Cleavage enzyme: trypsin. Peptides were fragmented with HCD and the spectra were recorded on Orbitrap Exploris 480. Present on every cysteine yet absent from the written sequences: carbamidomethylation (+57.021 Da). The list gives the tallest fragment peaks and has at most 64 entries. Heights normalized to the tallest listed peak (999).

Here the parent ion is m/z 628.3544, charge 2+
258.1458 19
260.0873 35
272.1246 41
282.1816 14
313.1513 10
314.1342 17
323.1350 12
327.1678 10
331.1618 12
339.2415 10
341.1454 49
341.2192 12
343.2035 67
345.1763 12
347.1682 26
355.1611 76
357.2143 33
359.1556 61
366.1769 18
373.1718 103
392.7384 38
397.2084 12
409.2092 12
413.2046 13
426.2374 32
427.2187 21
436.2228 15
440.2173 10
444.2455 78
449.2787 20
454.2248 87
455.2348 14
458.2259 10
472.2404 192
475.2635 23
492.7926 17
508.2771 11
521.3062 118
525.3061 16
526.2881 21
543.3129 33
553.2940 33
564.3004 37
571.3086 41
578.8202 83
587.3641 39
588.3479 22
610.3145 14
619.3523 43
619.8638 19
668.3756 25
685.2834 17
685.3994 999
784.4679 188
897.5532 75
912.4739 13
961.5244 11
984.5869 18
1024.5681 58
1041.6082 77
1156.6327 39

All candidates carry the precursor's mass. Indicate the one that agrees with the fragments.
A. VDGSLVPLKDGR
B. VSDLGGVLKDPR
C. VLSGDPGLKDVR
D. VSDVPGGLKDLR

Candidate A: VDGSLVPLKDGR.

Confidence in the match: 99%
Labelled peaks:
258.1458 int GSL
260.0873 int DGS
272.1246 b3
331.1618 a4
339.2415 int PLK
341.1454 b4-H2O
343.2035 y6++
347.1682 y3
357.2143 int LKD
359.1556 b4
373.1718 int DGSL
392.7384 y7++
444.2455 a5
449.2787 y8++
472.2404 b5
475.2635 y4
492.7926 y9++
521.3062 y10++
543.3129 a6
553.2940 b6-H2O
571.3086 b6
578.8202 y11++
588.3479 y5
619.3523 p-H2O++
668.3756 y6-NH3
685.3994 y6
784.4679 y7
897.5532 y8
984.5869 y9
1024.5681 b10
1041.6082 y10
1156.6327 y11